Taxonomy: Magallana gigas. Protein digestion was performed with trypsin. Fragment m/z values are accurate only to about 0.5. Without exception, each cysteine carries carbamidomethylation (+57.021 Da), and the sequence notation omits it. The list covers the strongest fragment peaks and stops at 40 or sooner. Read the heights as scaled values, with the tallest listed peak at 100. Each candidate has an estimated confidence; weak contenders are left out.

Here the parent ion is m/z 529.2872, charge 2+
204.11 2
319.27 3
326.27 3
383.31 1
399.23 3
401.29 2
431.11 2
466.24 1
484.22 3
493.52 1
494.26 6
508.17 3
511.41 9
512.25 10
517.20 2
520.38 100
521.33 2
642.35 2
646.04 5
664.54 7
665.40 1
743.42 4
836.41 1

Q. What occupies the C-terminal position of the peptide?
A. Lysine, symbol K.

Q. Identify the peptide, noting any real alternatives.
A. QWTLPIDGK (0.99)

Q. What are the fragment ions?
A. 204.11 -> y2; 319.27 -> y3; 399.23 -> b3-NH3; 511.41 -> b4-H2O or y5-H2O; 512.25 -> b4-NH3 or y5-NH3; 520.38 -> precursor-H2O 2+; 743.42 -> y7; 836.41 -> b7-H2O

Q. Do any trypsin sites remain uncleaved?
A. No missed sites.